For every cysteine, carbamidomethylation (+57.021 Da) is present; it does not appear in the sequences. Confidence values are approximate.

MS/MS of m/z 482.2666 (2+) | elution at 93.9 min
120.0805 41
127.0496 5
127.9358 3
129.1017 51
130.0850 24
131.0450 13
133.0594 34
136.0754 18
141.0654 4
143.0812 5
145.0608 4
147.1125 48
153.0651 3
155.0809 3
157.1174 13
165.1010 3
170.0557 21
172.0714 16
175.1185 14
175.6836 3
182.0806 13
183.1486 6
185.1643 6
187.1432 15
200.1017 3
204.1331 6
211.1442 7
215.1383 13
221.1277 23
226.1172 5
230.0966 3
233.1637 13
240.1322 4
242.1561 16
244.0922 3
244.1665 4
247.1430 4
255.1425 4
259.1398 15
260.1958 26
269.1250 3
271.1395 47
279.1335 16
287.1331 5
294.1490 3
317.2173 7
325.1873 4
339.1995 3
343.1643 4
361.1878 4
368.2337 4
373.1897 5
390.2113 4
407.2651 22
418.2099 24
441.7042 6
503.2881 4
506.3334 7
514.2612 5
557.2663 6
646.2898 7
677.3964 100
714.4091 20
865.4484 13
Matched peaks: 147.11 y1 +K | 260.20 y2 +I | 407.27 y3 +F | 506.33 y4 +V | 677.40 y6 +GN | 339.20 y6++ | 131.05 b1 +(carb)-S | 287.13 b3 +GV | 557.27 b6 +GNV | 129.10 y1-H2O | 130.09 y1-NH3 | 170.06 b2-H2O | 269.13 b3-H2O | 259.14 a3 | 271.14 int. VGN | 361.19 int. NVF | 418.21 int. GNVF | 120.08 imm F
Suggested sequence: (carb)-SGVGNVFIK (0.85)
Modified residues: carbamylation on the N-terminus; Calculated monoisotopic mass: 962.5185 Da; Error: +0.1 ppm; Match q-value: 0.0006; Measured neutral mass: 962.519 Da; Stretches of unproven order: G2-V3, G4-N5

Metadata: Species: Homo sapiens. Digestion of the proteins employed trypsin. MS/MS acquired on Q Exactive.